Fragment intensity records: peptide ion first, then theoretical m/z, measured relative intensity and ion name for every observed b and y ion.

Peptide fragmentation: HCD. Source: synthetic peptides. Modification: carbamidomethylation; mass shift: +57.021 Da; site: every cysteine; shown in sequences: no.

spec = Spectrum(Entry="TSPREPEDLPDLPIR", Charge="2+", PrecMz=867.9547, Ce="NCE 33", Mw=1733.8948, msms=[
    (175.119, 12, "y1"),
    (189.087, 1, "b2"),
    (288.203, 1, "y2"),
    (385.256, 8, "y3"),
    (442.241, 6, "b4"),
    (456.707, 1, "b8(2+)"),
    (498.340, 100, "y4"),
    (571.283, 8, "b5"),
    (613.367, 2, "y5"),
    (619.288, 2, "b11(2+)"),
    (675.830, 1, "b12(2+)"),
    (710.420, 8, "y6"),
    (773.915, 7, "y13(2+)"),
    (797.379, 4, "b7"),
    (817.431, 2, "y14(2+)"),
    (823.504, 50, "y7"),
    (912.406, 61, "b8"),
    (938.531, 4, "y8"),
    (1025.490, 7, "b9"),
    (1067.573, 1, "y9"),
    (1122.543, 1, "b10"),
    (1164.626, 17, "y10"),
    (1237.570, 62, "b11"),
    (1293.668, 5, "y11"),
    (1350.654, 7, "b12"),
    (1560.790, 3, "b14")
])

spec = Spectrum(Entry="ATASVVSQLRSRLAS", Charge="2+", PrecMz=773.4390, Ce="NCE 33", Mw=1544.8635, msms=[
    (173.092, 29, "b2"),
    (244.129, 6, "b3"),
    (331.161, 44, "b4"),
    (430.230, 29, "b5"),
    (446.272, 9, "y4"),
    (465.778, 7, "y8(2+)"),
    (509.294, 5, "y9(2+)"),
    (533.304, 32, "y5"),
    (558.828, 9, "y10(2+)"),
    (608.362, 12, "y11(2+)"),
    (628.857, 81, "b12(2+)"),
    (651.878, 20, "y12(2+)"),
    (685.399, 21, "b13(2+)"),
    (687.397, 15, "y13(2+)"),
    (720.918, 100, "b14(2+)"),
    (737.920, 16, "y14(2+)"),
    (1013.574, 15, "b10"),
    (1017.580, 16, "y9"),
    (1116.648, 12, "y10")
])

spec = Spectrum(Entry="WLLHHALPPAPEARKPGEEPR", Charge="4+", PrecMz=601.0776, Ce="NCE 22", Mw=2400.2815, msms=[
    (272.172, 4, "y2"),
    (300.171, 2, "b2"),
    (379.708, 3, "b6(2+)"),
    (422.558, 5, "y11(3+)"),
    (436.250, 16, "b7(2+)"),
    (478.588, 1, "y13(3+)"),
    (484.777, 13, "b8(2+)"),
    (510.939, 100, "y14(3+)"),
    (520.286, 3, "y9(2+)"),
    (530.257, 1, "y4"),
    (568.822, 8, "b10(2+)"),
    (617.999, 2, "y17(3+)"),
    (633.333, 15, "y11(2+)"),
    (668.852, 2, "y12(2+)"),
    (701.380, 5, "y19(3+)"),
    (717.378, 26, "y13(2+)"),
    (717.388, 26, "b13(2+)"),
    (739.075, 2, "y20(3+)"),
    (758.410, 3, "b6"),
    (765.905, 24, "y14(2+)"),
    (871.494, 28, "b7")
])

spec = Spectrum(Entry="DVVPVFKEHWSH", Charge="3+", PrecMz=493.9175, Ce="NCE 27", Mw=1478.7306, msms=[
    (156.077, 14, "y1"),
    (215.103, 38, "b2"),
    (243.109, 4, "y2"),
    (283.627, 1, "y4(2+)"),
    (314.171, 6, "b3"),
    (412.196, 1, "y6(2+)"),
    (429.188, 2, "y3"),
    (485.730, 7, "y7(2+)"),
    (535.264, 5, "y8(2+)"),
    (566.247, 2, "y4"),
    (583.791, 100, "y9(2+)"),
    (619.322, 1, "b10(2+)"),
    (633.325, 28, "y10(2+)"),
    (695.290, 2, "y5"),
    (823.385, 3, "y6"),
    (970.453, 7, "y7"),
    (1069.521, 1, "y8")
])

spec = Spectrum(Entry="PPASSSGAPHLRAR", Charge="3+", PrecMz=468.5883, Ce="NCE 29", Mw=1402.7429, msms=[
    (175.119, 3, "y1"),
    (195.113, 3, "b2"),
    (266.150, 2, "b3"),
    (375.230, 1, "y6(2+)"),
    (439.259, 3, "y8(2+)"),
    (445.212, 1, "b10(2+)"),
    (482.775, 3, "y9(2+)"),
    (526.291, 8, "y10(2+)"),
    (569.807, 34, "y11(2+)"),
    (605.326, 42, "y12(2+)"),
    (615.323, 1, "b13(2+)"),
    (653.852, 100, "y13(2+)"),
    (655.305, 1, "b8")
])

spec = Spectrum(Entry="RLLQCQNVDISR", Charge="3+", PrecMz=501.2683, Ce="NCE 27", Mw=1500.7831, msms=[
    (175.119, 3, "y1"),
    (188.121, 1, "y3(2+)"),
    (256.171, 12, "b4(2+)"),
    (262.151, 13, "y2"),
    (270.192, 9, "b2"),
    (295.169, 2, "y5(2+)"),
    (336.187, 11, "b5(2+)"),
    (352.190, 1, "y6(2+)"),
    (375.235, 30, "y3"),
    (383.277, 39, "b3"),
    (400.216, 4, "b6(2+)"),
    (416.220, 1, "y7(2+)"),
    (457.237, 16, "b7(2+)"),
    (490.262, 100, "y4"),
    (496.235, 5, "y8(2+)"),
    (506.771, 16, "b8(2+)"),
    (511.335, 69, "b4"),
    (560.264, 1, "y9(2+)"),
    (589.330, 39, "y5"),
    (671.366, 17, "b5"),
    (703.373, 44, "y6"),
    (799.424, 12, "b6"),
    (831.432, 7, "y7"),
    (913.467, 18, "b7"),
    (991.463, 4, "y8"),
    (1127.563, 1, "b9")
])

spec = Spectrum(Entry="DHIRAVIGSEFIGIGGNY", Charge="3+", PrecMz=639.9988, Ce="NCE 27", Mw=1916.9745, msms=[
    (182.081, 52, "y1"),
    (253.093, 5, "b2"),
    (296.124, 13, "y2"),
    (410.167, 13, "y4"),
    (475.264, 8, "b9(2+)"),
    (539.786, 36, "b10(2+)"),
    (613.320, 56, "b11(2+)"),
    (669.862, 23, "b12(2+)"),
    (692.384, 7, "b6"),
    (698.373, 100, "b13(2+)"),
    (754.915, 14, "b14(2+)"),
    (783.425, 9, "b15(2+)"),
    (805.468, 14, "b7"),
    (811.936, 9, "b16(2+)"),
    (868.958, 9, "b17(2+)"),
    (949.521, 6, "b9"),
    (1078.564, 9, "b10")
])

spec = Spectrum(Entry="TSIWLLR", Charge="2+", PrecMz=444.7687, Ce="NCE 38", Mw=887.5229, msms=[
    (175.119, 37, "y1"),
    (189.087, 21, "b2"),
    (288.203, 10, "y2"),
    (401.287, 31, "y3"),
    (587.366, 100, "y4"),
    (700.450, 33, "y5"),
    (787.482, 15, "y6")
])

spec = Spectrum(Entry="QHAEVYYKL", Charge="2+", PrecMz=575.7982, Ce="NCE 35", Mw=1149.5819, msms=[
    (132.102, 8, "y1"),
    (260.197, 100, "y2"),
    (266.125, 27, "b2"),
    (337.162, 17, "b3"),
    (423.260, 27, "y3"),
    (466.204, 17, "b4"),
    (510.251, 25, "b8(2+)"),
    (511.769, 11, "y8(2+)"),
    (565.273, 29, "b5"),
    (586.324, 16, "y4"),
    (685.392, 9, "y5"),
    (728.336, 36, "b6"),
    (814.435, 9, "y6"),
    (885.472, 25, "y7"),
    (891.400, 13, "b7")
])

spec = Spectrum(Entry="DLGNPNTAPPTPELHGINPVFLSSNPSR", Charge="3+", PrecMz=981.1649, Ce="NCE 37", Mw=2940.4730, msms=[
    (175.119, 13, "y1"),
    (229.118, 45, "b2"),
    (262.151, 2, "y2"),
    (286.140, 19, "b3"),
    (324.159, 2, "y6(2+)"),
    (359.204, 18, "y3"),
    (400.183, 9, "b4"),
    (473.247, 5, "y4"),
    (497.235, 5, "b5"),
    (552.296, 1, "y10(2+)"),
    (560.279, 11, "y5"),
    (647.311, 26, "y6"),
    (760.395, 20, "y7"),
    (762.900, 13, "y14(2+)"),
    (783.363, 5, "b8"),
    (819.442, 5, "y15(2+)"),
    (907.463, 28, "y8"),
    (932.489, 26, "y17(2+)"),
    (983.013, 5, "y18(2+)"),
    (1006.532, 5, "y9"),
    (1031.539, 9, "y19(2+)"),
    (1080.066, 100, "y20(2+)"),
    (1103.584, 50, "y10"),
    (1115.584, 3, "y21(2+)"),
    (1217.627, 35, "y11"),
    (1271.656, 1, "y24(2+)"),
    (1330.711, 10, "y12"),
    (1387.733, 43, "y13"),
    (1524.792, 24, "y14"),
    (1637.876, 6, "y15"),
    (1766.918, 2, "y16"),
    (1863.971, 9, "y17"),
    (1965.019, 2, "y18")
])

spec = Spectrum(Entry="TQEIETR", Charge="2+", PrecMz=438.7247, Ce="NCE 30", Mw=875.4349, msms=[
    (175.119, 22, "y1"),
    (230.114, 35, "b2"),
    (276.167, 24, "y2"),
    (359.156, 4, "b3"),
    (405.209, 19, "y3"),
    (518.293, 35, "y4"),
    (647.336, 100, "y5"),
    (775.394, 3, "y6")
])

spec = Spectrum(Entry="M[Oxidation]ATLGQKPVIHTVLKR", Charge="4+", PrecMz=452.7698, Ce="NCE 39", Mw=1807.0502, msms=[
    (175.119, 100, "y1"),
    (219.080, 38, "b2"),
    (303.214, 9, "y2"),
    (320.127, 5, "b3"),
    (377.240, 31, "y6(2+)"),
    (416.298, 36, "y3"),
    (433.782, 16, "y7(2+)"),
    (483.316, 10, "y8(2+)"),
    (515.366, 41, "y4"),
    (531.843, 40, "y9(2+)"),
    (595.890, 8, "y10(2+)"),
    (616.414, 81, "y5"),
    (753.473, 56, "y6"),
    (866.557, 33, "y7"),
    (965.625, 7, "y8"),
    (1062.678, 21, "y9")
])